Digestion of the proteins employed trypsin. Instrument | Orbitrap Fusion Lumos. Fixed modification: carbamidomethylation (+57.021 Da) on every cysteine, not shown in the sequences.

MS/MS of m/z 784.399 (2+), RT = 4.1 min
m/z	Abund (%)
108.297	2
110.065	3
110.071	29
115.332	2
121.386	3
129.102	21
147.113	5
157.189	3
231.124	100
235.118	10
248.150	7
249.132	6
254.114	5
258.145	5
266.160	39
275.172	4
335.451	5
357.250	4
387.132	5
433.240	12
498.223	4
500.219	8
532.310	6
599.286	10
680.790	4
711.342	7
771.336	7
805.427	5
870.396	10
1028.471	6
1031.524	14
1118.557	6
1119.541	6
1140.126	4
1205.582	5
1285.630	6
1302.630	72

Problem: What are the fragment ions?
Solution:
y1+ +K: 147.113
y2+ +Q: 275.172
y4+ +SA: 433.240
y5+ +V: 532.310
y7+ +CL: 805.427
y9+ +PE: 1031.524
y10+ +S: 1118.557
y11+ +S: 1205.582
y12+ +P: 1302.630
b2+ +KH: 266.160
b13++: 711.342
y1-H2O+: 129.102
y2-NH3+: 258.145
y12-NH3+: 1285.630
b2-H2O+: 248.150
b2-NH3+: 249.132
int. HP: 235.118
int. PEC: 387.132
int. PSSPE: 498.223
int. PECL: 500.219
int. PECLV: 599.286
H immonium: 110.071

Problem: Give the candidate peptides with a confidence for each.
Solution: KHPSSPECLVSAQK [firm]

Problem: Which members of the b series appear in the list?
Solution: b2 and b13.